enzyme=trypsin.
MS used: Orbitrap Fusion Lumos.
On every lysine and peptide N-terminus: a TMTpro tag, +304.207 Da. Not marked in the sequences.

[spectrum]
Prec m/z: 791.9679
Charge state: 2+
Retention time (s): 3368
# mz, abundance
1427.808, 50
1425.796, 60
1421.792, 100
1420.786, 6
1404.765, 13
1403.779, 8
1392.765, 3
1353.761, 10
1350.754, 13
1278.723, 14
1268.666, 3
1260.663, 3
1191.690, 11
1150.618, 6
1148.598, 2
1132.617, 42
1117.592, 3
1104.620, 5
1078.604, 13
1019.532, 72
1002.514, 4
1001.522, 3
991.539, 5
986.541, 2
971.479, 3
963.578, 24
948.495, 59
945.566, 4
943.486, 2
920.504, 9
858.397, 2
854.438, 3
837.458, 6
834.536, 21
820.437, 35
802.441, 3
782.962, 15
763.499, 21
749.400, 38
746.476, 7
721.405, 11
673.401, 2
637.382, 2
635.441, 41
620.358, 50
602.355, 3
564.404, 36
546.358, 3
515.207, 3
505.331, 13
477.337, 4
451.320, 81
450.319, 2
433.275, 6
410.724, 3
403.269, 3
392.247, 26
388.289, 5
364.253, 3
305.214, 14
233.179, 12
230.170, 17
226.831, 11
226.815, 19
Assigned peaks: intact tag = 305.214, a1 = 364.253, b1 = 392.247, y1 = 451.320, a2 = 477.337, b2 = 505.331, y2 = 564.404, b3 = 620.358, y3 = 635.441, a4 = 721.405, y4-NH3 = 746.476, b4 = 749.400, y4 = 763.499, parent-H2O++ = 782.962, b5 = 820.437, y5 = 834.536, a6 = 920.504, y6-H2O = 945.566, b6 = 948.495, y6 = 963.578, a7 = 991.539, b7-H2O = 1001.522, b7-NH3 = 1002.514, b7 = 1019.532, y7 = 1078.604, a8 = 1104.620, b8 = 1132.617, y8 = 1191.690
Peptide matches:
  SLDEAQAIK (0.99)
Molecular formula: C57[13C]14H121N13[15N]4O22
Theoretical neutral mass: 1581.9223 Da
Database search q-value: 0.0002
Order taken from the database: none